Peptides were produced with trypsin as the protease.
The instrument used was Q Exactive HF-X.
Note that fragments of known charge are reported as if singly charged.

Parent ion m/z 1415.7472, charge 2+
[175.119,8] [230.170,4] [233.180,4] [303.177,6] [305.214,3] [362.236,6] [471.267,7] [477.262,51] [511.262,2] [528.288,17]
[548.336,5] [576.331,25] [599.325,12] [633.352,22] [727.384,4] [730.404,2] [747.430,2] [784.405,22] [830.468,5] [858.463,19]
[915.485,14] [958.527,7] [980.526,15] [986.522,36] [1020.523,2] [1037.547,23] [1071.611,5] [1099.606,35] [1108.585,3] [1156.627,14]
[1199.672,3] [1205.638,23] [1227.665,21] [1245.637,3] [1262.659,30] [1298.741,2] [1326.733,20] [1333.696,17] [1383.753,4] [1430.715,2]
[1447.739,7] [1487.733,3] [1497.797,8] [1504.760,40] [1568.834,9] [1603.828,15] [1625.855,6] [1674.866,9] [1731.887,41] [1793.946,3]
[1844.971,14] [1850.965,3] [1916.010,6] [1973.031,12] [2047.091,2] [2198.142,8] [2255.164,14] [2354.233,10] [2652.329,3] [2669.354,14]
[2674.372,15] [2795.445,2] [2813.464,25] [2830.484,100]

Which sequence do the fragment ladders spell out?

The 2+ precursor ion, m/z 1415.7472, has neutral mass 2829.480 Da.

y series from the C-terminal end, starting value H2O + H+ (19.018):
y1 175.119: +156.101 = R
y? 303.177: +128.058 = possibly Q, or A + G
y? 471.267: +168.090 = possibly A + P
y? 528.288: +57.021 = G
y? 599.325: +71.037 = A
y? 727.384: +128.059 = Q
y? 784.405: +57.021 = G
y? 980.526: +196.121 = possibly P + V
y? 1037.547: +57.021 = G
y? 1108.585: +71.038 = A
y? 1205.638: +97.053 = P
y? 1262.659: +57.021 = G
y? 1333.696: +71.037 = A
y? 1447.739: +114.043 = N
y? 1504.760: +57.021 = G
y? 1603.828: +99.068 = V
y? 1674.866: +71.038 = A
y? 1731.887: +57.021 = G
y? 1844.971: +113.084 = L/I
y? 1916.010: +71.039 = A
y? 1973.031: +57.021 = G
y? 2198.142: +225.111 = possibly P + Q
y? 2255.164: +57.022 = G
y? 2354.233: +99.069 = V
Delta mass, final y ion to intact peptide (MH+): 476.25 = possibly D + G, after taking off the terminal +304.21

b series, N-terminal residue first, counted from a proton (1.007):
b1 362.236: +361.229 = G with the terminal +304.21
b2 477.262: +115.026 = D
b3 576.331: +99.069 = V
b4 633.352: +57.021 = G
b5 730.404: +97.052 = P
b6 858.463: +128.059 = Q
b7 915.485: +57.022 = G
b8 986.522: +71.037 = A
b9 1099.606: +113.084 = L/I
b10 1156.627: +57.021 = G
b11 1227.665: +71.038 = A
b12 1326.733: +99.068 = V
b13 1383.753: +57.020 = G
b14 1497.797: +114.044 = N
b15 1568.834: +71.037 = A
b16 1625.855: +57.021 = G
b18 1793.946: +168.091 = possibly A + P
b19 1850.965: +57.019 = G
b21 2047.091: +196.126 = possibly P + V

That gives [+304.2071]-GDVGPQGALGAVGNAGPAG<196.126>GQAG<168.090><128.058>R; these steps do not settle the rest. Mass does not tell L from I, so L stands for either.

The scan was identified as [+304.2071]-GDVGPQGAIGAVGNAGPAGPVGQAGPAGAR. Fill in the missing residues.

PV weighs 196.121, for the gap of 196.126.
PA weighs 168.090, for the gap of 168.090.
GA weighs 128.059, for the gap of 128.058.
Calculated mass 2829.481 Da; observed 2829.480 Da.

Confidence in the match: high
Assigned peaks: 175.12 y1, 303.18 y3, 305.21 intact tag, 362.24 b1, 471.27 y5, 477.26 b2, 511.26 y6-NH3, 528.29 y6, 548.34 a3, 576.33 b3, 599.33 y7, 633.35 b4, 727.38 y8, 730.40 b5, 784.41 y9, 830.47 a6, 858.46 b6, 915.49 b7, 958.53 a8, 980.53 y11, 986.52 b8, 1020.52 y12-NH3, 1037.55 y12, 1071.61 a9, 1099.61 b9, 1108.59 y13, 1156.63 b10, 1199.67 a11, 1205.64 y14, 1227.67 b11, 1245.64 y15-NH3, 1262.66 y15, 1298.74 a12, 1326.73 b12, 1333.70 y16, 1383.75 b13, 1430.72 y17-NH3, 1447.74 y17, 1487.73 y18-NH3, 1497.80 b14, 1504.76 y18, 1568.83 b15, 1603.83 y19, 1625.86 b16, 1674.87 y20, 1731.89 y21, 1793.95 b18, 1844.97 y22, 1850.97 b19, 1916.01 y23, 1973.03 y24, 2047.09 b21, 2198.14 y26, 2255.16 y27, 2354.23 y28, 2830.48 precursor